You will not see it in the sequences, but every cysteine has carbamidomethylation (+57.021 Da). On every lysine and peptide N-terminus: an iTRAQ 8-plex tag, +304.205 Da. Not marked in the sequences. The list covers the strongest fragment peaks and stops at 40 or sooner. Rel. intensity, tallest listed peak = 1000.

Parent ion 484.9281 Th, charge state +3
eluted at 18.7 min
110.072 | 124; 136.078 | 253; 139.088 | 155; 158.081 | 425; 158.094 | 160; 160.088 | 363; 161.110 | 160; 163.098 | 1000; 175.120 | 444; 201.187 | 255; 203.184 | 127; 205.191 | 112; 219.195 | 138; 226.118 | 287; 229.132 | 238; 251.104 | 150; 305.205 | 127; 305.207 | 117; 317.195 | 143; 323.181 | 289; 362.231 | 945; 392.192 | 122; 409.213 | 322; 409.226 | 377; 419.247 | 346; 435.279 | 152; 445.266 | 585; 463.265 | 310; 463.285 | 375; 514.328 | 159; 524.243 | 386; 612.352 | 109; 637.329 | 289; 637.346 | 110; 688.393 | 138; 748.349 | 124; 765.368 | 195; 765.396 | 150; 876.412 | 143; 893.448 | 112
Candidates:
* GTPQQIDYAR 0.99
Modifications: only the fixed ones
Monoisotopic mass: 1451.7675 Da
Mass error: -3.5 ppm
Matched intensity: 50%
Source protein: K Homology domain-containing protein (FUBP1, A0ABI7XHV3)
Location: 431-440
Taxon: Felis catus
Measured neutral mass: 1451.762 Da
Order not shown by the fragments: Y8-A9
Fragment ions: 136.078 [Imm-Y], 158.094 [y1-NH3], 175.120 [y1], 226.118 [internal-PQ], 229.132 [y2-NH3], 362.231 [b1], 392.192 [y3-NH3], 409.213 [y3], 435.279 [a2], 445.266 [b2-H2O], 463.285 [b2], 524.243 [y4], 637.329 [y5], 688.393 [b4], 748.349 [y6-NH3], 765.396 [y6], 876.412 [y7-NH3], 893.448 [y7]

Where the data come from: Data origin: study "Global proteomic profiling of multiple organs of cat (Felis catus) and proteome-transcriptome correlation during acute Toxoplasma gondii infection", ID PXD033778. Sample: Felis catus. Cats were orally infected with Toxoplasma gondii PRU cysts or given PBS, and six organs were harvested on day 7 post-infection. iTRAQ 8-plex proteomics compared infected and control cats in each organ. The sample: time: 7 days post-infection. The peptides result from digestion with trypsin. Recorded on TripleTOF 5600.